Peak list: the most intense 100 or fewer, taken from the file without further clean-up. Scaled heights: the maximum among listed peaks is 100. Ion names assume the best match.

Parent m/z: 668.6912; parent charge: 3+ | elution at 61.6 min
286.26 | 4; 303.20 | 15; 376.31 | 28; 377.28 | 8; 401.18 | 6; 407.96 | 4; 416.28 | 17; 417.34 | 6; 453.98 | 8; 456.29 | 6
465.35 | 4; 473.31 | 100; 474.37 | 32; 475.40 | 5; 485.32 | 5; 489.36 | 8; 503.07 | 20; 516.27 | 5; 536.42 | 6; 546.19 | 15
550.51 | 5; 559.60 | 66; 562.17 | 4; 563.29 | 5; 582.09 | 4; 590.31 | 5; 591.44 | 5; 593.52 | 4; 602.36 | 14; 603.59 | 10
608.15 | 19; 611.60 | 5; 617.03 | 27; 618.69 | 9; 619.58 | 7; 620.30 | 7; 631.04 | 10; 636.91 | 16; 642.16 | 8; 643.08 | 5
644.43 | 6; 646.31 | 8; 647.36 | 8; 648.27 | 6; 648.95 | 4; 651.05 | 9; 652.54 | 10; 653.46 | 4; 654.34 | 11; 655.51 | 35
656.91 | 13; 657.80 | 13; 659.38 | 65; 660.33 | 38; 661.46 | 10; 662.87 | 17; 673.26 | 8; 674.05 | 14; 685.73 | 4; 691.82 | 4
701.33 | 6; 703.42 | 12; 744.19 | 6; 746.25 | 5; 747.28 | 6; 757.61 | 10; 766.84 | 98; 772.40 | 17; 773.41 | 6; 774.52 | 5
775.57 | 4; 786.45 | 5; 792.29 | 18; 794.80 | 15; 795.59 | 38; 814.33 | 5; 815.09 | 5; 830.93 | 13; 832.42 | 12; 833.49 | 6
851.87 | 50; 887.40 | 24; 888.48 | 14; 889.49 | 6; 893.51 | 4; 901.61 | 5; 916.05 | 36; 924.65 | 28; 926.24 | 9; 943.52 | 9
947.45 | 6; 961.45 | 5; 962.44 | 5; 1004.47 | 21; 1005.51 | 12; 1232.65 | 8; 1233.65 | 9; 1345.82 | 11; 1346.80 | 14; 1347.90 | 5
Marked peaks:
y2 +QR: 303.20
y3 +I: 416.28
y4 +G: 473.31
y5 +W: 659.38
y6 +L: 772.40
y7 +D: 887.40
b3 +(+229.16)-TGT: 489.36
b4 +L: 602.36
b5 +T: 703.42
b6 +E: 832.42
b7 +D: 947.45
b8 +G: 1004.47
b8++: 503.07
b9++ +L: 559.60
b10 +D: 1232.65
b10++: 617.03
b11 +L: 1345.82
b12++ +W: 766.84
b13++ +G: 794.80
b14++ +I: 851.87
y4-NH3: 456.29
b12-H2O++: 757.61
precursor-H2O+++: 662.87
y3 isotope: 417.34
y4 isotope: 474.37
y6 isotope: 773.41
b6 isotope: 833.49
y7 isotope: 888.48
b8 isotope: 1005.51
Candidate: (+229.16)-TGTLTEDGLDLWGIQR
Est. probability: 99%
Molecular formula: C85[13C]4H143N22[15N]O29
Error: -0.4 ppm
Bond coverage: 12 of 15
Protein match: Polyamine-transporting ATPase 13A3 (ATP13A3, Q9H7F0)
Taxon: Homo sapiens
Neutral mass: 2003.052 Da

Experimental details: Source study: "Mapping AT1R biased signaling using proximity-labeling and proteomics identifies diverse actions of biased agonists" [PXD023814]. Species of origin: Homo sapiens. The study maps proteins near the angiotensin II type 1 receptor (AT1R) after stimulation with six ligands of different bias (full agonist, partial agonist, G protein-biased and beta-arrestin-biased agonists) at 90 s, 10 min and 60 min, using APEX peroxidase proximity labeling in receptor-overexpressing cells. Biotinylated proteins were enriched and quantified by multiplexed TMT proteomics, with four independent experiments per time point. Experimental condition: material: cells (streptavidin-enriched proximity-labeled proteins); genotype: doxycycline-inducible AT1R-APEX overexpression; extract: biotin-streptavidin enrichment; method: TMT multiplexed labeling, Orbitrap. The peptides come from proteins digested with trypsin. These are CID spectra. Fragment masses are of low resolution, good to about 0.5 m/z.